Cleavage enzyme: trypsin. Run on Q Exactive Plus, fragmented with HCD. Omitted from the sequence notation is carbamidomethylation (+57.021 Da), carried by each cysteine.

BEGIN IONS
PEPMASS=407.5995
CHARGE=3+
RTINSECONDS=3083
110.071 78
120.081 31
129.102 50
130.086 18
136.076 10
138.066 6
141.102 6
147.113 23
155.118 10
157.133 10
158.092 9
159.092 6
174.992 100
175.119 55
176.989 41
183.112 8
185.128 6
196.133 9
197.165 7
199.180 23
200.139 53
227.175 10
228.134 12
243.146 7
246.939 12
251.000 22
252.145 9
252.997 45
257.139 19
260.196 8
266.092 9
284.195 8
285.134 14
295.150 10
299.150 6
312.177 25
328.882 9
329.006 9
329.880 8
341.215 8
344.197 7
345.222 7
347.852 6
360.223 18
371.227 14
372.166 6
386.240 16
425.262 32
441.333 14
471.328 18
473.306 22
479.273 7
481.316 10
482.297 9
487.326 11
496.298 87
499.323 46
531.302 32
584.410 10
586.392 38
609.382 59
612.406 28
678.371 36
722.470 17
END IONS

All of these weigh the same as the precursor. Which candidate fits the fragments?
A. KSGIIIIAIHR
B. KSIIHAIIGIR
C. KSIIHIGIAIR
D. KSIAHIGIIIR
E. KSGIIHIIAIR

Answer: A (KSGIIIIAIHR).

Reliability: confident
Fragment matches: 175.119 [y1] | 312.177 [y2] | 425.262 [y3] | 496.298 [y4] | 609.382 [y5] | 722.470 [y6] | 386.240 [b4] | 499.323 [b5] | 612.406 [b6] | 158.092 [y1-NH3] | 295.150 [y2-NH3] | 479.273 [y4-NH3] | 481.316 [b5-H2O] | 482.297 [b5-NH3] | 471.328 [a5] | 584.410 [a6] | 284.195 [int GII] | 371.227 [int SGII] | 110.071 [Imm-H]